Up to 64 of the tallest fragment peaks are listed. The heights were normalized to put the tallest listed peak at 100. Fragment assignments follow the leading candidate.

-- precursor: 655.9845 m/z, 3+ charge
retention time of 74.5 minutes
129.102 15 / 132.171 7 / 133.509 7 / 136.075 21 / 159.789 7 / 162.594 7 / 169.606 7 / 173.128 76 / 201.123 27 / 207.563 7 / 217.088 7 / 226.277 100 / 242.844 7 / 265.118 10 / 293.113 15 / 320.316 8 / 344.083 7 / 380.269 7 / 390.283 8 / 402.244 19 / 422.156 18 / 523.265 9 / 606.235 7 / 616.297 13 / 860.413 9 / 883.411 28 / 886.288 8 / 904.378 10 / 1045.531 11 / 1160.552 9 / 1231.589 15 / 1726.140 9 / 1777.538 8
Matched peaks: [(402.244, "y4"), (860.413, "y8"), (1045.531, "y10 +GK"), (523.265, "y10^2+"), (1160.552, "y11 +D"), (1231.589, "y12 +A"), (616.297, "y12^2+"), (883.411, "y16^2+"), (201.123, "b2 +TV"), (173.128, "a2"), (265.118, "internal YE-28"), (293.113, "internal YE"), (422.156, "internal YEE"), (136.075, "imm(Y)")]
Suggested sequence: TVYEEIADGKDEVDLGGR
Assignment confidence: 0.90
Not ruled out: none found
Mods: none
Calculated mass: 1964.9327 Da
Intensity explained: 54%
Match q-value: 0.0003
Organism: Chlamydomonas reinhardtii
Measured neutral mass: 1964.932 Da
Stretches of unproven order: T1-V2, Y3-I6, G9-K10, D11-D14, L15-R18

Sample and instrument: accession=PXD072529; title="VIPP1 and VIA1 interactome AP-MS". The study's record names Synechocystis sp. PCC 6803 and Chlamydomonas reinhardtii. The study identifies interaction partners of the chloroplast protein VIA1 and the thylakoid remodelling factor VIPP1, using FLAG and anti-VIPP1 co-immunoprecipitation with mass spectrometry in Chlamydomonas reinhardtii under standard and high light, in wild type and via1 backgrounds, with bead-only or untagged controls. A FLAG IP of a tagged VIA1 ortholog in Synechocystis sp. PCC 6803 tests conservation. The sample: extract: co-immunoprecipitation eluate, in-gel trypsin digest. Peptides were produced with trypsin as the protease. Peptides were fragmented with HCD.